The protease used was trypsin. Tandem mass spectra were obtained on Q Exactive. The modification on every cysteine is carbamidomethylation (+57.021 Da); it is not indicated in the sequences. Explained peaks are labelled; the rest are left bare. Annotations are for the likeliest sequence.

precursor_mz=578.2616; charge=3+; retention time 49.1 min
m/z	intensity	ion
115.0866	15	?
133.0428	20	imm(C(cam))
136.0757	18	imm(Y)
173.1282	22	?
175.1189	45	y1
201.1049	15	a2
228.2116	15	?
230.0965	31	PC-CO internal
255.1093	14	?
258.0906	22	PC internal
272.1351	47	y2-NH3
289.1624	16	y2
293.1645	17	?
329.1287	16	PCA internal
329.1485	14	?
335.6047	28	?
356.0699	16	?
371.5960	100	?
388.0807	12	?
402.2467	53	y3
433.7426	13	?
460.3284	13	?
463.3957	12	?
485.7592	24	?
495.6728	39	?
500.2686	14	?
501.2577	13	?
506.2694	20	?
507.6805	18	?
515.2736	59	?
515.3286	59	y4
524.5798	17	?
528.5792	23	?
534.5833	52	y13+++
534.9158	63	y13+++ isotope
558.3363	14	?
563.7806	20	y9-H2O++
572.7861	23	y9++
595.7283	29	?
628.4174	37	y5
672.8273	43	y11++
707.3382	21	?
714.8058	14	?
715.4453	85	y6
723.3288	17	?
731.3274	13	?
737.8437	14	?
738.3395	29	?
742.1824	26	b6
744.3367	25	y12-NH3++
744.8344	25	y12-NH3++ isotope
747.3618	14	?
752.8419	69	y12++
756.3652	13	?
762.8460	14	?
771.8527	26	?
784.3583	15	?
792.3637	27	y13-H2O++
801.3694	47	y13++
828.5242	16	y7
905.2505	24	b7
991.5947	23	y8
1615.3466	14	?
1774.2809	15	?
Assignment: MPCAEDYLSLILNR with a calcium ion in place of two protons (+37.947 Da); the site is not settled
Confidence: probable, 90%
Could also be: n/a